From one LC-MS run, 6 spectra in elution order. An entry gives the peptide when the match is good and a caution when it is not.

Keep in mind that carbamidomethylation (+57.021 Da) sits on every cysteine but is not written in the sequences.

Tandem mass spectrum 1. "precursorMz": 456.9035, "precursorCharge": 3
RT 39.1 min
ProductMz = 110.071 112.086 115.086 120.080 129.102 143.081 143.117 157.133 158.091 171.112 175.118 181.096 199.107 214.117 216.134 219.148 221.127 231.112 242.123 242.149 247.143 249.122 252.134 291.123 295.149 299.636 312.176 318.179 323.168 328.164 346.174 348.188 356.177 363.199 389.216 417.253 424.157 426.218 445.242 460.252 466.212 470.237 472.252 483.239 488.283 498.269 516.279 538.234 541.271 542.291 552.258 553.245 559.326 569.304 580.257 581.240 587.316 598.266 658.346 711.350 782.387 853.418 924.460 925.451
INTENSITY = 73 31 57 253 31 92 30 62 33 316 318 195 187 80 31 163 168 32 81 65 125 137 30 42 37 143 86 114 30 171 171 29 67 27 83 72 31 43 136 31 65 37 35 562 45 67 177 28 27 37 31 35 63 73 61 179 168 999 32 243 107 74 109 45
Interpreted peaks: 175.118 y1, 853.418 y7, 924.460 y8, 348.188 b3, 445.242 b4, 516.279 b5, 158.091 y1-NH3, 498.269 b5-H2O, 157.133 a2, 488.283 a5, 112.086 immonium R-NH3, 120.080 immonium F
Best hit: LAYPAVDFSVMR 0.90
Molecular formula: C63H97N15O17S
Monoisotopic mass: 1367.6908 Da

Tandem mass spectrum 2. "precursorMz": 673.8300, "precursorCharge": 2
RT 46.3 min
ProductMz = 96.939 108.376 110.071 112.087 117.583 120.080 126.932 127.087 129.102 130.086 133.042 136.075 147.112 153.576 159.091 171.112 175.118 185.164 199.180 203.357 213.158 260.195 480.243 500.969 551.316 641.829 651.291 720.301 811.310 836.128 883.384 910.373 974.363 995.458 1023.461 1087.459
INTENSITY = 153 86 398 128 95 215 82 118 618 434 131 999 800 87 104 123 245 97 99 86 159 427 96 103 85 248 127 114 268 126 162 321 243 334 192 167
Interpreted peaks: 147.112 y1, 260.195 y2, 651.291 b5, 811.310 b6, 974.363 b7, 1087.459 b8, 129.102 y1-H2O, 130.086 y1-NH3, 1023.461 b8-CH4SO, 641.829 p-CH4SO++, 112.087 immonium R-NH3, 120.080 immonium F, 133.042 immonium C(cam), 136.075 immonium Y
Best hit: RM[+15.9949]AEFCYLIK 0.90
Molecular formula: C60H95N15O16S2
Monoisotopic mass: 1345.6523 Da

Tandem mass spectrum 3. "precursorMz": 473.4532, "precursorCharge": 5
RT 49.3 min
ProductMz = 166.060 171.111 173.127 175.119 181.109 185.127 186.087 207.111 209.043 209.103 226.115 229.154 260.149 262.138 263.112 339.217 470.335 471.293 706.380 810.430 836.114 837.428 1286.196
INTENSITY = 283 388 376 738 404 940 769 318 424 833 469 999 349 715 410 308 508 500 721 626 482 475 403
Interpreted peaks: 262.138 y2, 706.380 y13++, 810.430 y15++, 185.127 b2
Best hit: AIVGANAFAHTSGIHQDGLLKDK 0.60

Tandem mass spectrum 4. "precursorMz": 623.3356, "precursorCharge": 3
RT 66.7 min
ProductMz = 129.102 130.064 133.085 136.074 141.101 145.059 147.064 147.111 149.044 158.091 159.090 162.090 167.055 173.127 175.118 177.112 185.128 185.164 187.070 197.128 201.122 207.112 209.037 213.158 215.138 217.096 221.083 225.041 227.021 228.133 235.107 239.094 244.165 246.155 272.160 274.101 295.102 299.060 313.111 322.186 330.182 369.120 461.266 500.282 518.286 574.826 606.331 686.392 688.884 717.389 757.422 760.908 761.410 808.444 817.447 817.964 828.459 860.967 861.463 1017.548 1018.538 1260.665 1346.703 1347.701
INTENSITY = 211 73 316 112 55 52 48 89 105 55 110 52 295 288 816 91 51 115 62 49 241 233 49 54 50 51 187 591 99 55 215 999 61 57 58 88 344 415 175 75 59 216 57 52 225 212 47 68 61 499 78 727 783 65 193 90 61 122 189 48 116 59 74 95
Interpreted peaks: 175.118 y1, 500.282 y4, 461.266 y8++, 518.286 y10++, 574.826 y11++, 688.884 y13++, 717.389 y14++, 760.908 y15++, 817.447 y16++, 860.967 y17++, 235.107 b2, 158.091 y1-NH3, 1017.548 y10-H2O, 1018.538 y10-NH3, 808.444 y16-H2O++, 217.096 b2-H2O, 330.182 b3-H2O, 207.112 a2, 228.133 LGG internal, 274.101 SGE internal, 761.410 y15++ iso1, 861.463 y17++ iso1
Best hit: FSISGEVLGGPAPRPLDR 0.99
Molecular formula: C83H134N24O25
Monoisotopic mass: 1866.9952 Da

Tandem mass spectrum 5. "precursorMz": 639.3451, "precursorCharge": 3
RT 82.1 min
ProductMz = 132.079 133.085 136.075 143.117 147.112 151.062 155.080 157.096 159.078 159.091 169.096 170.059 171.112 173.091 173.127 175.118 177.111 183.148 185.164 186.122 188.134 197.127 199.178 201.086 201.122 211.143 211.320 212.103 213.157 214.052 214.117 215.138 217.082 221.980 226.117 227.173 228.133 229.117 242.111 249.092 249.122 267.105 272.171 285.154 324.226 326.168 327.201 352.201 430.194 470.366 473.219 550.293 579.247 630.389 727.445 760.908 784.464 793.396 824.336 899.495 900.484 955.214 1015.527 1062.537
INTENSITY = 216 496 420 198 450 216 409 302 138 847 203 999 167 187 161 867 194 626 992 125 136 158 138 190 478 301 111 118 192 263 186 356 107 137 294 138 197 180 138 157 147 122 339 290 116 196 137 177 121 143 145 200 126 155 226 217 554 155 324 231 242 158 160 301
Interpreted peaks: 175.118 y1, 630.389 y6, 727.445 y7, 784.464 y8, 899.495 y9, 1062.537 y10, 226.117 GPA internal, 324.226 PIL internal, 136.075 immonium Y, 159.091 immonium W
Best hit: WPILTDKYDGPAASLIR 0.90
Molecular formula: C89H138N22O25
Monoisotopic mass: 1915.0203 Da

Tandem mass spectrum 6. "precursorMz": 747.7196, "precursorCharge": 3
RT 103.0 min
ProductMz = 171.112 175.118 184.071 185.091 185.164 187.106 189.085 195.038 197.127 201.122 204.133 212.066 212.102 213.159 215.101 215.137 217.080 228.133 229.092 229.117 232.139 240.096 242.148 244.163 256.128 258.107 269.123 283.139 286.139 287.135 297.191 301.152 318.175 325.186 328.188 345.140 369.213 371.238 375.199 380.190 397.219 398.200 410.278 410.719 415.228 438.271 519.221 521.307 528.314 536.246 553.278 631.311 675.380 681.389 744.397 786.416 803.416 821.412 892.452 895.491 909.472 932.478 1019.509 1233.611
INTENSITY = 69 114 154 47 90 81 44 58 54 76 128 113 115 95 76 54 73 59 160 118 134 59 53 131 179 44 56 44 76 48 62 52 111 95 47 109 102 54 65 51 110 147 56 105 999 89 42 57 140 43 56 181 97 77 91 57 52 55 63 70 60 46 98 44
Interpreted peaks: 204.133 y2, 318.175 y3, 415.228 y4, 528.314 y5, 675.380 y6, 932.478 y8, 1019.509 y9, 1233.611 y11, 229.092 b2, 909.472 b10, 187.106 y2-NH3, 301.152 y3-NH3, 397.219 y4-H2O, 398.200 y4-NH3, 786.416 y7-NH3, 212.066 b2-NH3, 536.246 b6-NH3, 821.412 b9-NH3, 892.452 b10-NH3, 171.112 GL internal, 189.085 SE-CO internal, 197.127 LT-H2O internal, 212.102 NP internal, 215.101 VD internal, 215.137 LT internal, 217.080 SE internal, 228.133 GGL internal, 240.096 EQ-H2O internal, 242.148 AAV internal, 258.107 EQ internal, 269.123 NPG internal, 286.139 AVD internal, 325.186 LPN internal, 345.140 SEQ internal, 438.271 PGGLL internal
Best hit: NNPGGLLTAAVDVSEQFLPNGK 0.99
Molecular formula: C98H157N27O33
Monoisotopic mass: 2240.1437 Da

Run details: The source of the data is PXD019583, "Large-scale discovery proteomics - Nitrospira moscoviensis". The sample comes from Nitrospira moscoviensis. Conditions of this sample: run type: fraction series; strain: M-1; genome: NZ_CP011801.1; material: cells; medium: NOB mineral salts medium with nitrite; setting: membrane bioreactor, steady state; extract: soluble protein fraction, high pH reversed-phase fractionated; fraction: high pH fraction 6. Protease used: trypsin. Tandem mass spectra were obtained on Q Exactive.